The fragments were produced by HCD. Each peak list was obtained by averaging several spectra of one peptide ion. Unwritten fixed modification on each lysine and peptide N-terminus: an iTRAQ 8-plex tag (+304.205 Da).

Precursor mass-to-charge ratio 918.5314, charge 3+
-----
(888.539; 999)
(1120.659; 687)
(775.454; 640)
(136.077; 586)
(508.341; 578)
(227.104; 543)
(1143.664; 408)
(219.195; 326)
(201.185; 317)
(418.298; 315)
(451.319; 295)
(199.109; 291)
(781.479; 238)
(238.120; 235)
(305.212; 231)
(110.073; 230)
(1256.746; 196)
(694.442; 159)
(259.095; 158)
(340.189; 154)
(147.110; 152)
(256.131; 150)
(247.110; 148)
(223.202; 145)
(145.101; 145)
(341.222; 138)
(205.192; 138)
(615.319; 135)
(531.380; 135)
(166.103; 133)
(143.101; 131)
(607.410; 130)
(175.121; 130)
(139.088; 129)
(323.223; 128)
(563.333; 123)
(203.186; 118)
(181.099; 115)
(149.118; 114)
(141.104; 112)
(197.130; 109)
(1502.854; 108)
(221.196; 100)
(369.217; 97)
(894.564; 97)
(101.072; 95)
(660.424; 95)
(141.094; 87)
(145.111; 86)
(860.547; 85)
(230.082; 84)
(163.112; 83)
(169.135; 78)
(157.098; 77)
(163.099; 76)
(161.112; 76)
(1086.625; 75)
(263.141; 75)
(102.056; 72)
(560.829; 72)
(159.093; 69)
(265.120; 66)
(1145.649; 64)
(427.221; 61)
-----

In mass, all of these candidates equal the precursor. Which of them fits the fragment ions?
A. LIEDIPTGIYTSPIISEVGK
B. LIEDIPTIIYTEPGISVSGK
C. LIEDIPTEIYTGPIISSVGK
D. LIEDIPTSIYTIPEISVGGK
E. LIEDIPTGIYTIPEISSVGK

Choice E, LIEDIPTGIYTIPEISSVGK. b and y ions matched in the spectrum: 11 for A, 11 for B, 12 for C, 8 for D and 16 for E.

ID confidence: 99%
Annotation: [(888.539, "b(5)+"), (1120.659, "y(8)+"), (775.454, "b(4)+"), (136.077, "Imm-Y"), (508.341, "y(2)+"), (227.104, "int PE"), (1143.664, "b(8)+"), (418.298, "b(1)+"), (451.319, "y(1)+"), (199.109, "int PT"), (781.479, "y(5)+"), (238.120, "int PTG-H2O"), (305.212, "cleaved tag"), (1256.746, "b(9)+"), (694.442, "y(4)+"), (340.189, "int IPE"), (256.131, "int PTG"), (247.110, "int YT-H2O"), (531.380, "b(2)+"), (607.410, "y(3)+"), (181.099, "int PT-H2O"), (1502.854, "b(11)-H2O+"), (369.217, "int IPTG"), (894.564, "y(6)+"), (660.424, "b(3)+"), (860.547, "a(5)+"), (157.098, "int VG"), (1086.625, "b(7)+"), (102.056, "Imm-E"), (560.829, "y(8)++"), (265.120, "int YT"), (427.221, "int DIPT")]